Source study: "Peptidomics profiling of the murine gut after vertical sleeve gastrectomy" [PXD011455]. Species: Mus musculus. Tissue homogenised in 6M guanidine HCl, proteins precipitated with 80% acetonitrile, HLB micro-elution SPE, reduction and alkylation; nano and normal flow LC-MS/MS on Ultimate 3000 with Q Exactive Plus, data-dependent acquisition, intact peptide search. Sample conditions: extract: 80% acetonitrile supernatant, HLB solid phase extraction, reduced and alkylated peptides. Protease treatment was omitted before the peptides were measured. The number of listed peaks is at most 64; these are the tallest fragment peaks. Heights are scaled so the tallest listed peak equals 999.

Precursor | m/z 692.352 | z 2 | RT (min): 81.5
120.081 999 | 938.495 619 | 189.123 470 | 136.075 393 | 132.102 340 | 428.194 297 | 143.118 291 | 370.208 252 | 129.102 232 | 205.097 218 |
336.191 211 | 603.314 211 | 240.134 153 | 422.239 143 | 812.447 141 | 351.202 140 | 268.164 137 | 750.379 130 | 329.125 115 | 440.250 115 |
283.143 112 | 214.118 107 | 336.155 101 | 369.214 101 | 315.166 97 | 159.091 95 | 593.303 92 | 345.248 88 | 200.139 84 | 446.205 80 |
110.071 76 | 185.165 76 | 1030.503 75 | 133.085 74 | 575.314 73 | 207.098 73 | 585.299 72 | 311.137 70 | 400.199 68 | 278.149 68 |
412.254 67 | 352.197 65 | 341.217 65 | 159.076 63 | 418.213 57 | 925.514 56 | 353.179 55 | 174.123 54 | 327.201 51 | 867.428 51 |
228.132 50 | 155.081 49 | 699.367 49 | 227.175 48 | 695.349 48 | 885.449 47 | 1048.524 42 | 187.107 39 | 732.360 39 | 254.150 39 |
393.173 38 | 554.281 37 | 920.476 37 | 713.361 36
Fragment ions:
120.081 → Imm-F
132.102 → y1
136.075 → Imm-Y
155.081 → int(PG)
159.076 → b2
189.123 → y2
205.097 → int(FG)
240.134 → b3-18
268.164 → int(PGL)
283.143 → int(YF-28)
311.137 → int(YF)
315.166 → b4
336.155 → int(TAY)
336.191 → y3
369.214 → int(PGLT)
418.213 → a5
428.194 → b5-18
440.250 → int(PGLTA)
446.205 → b5
603.314 → int(PGLTAY)
695.349 → b8-18
713.361 → b8
867.428 → b10-18
885.449 → b10
920.476 → y9-18
938.495 → y9
1030.503 → b11-18
Suggested sequence: GTVGMPGLTAYFGL, secure, 99%
Calculated mass: 1382.6904 Da; Intensity explained: 61%; Bond coverage: 8 of 13; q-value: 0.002; Observed mass: 1382.689 Da; Order not shown by the fragments: G1-T2, V3-G4, P6-L8, T9-A10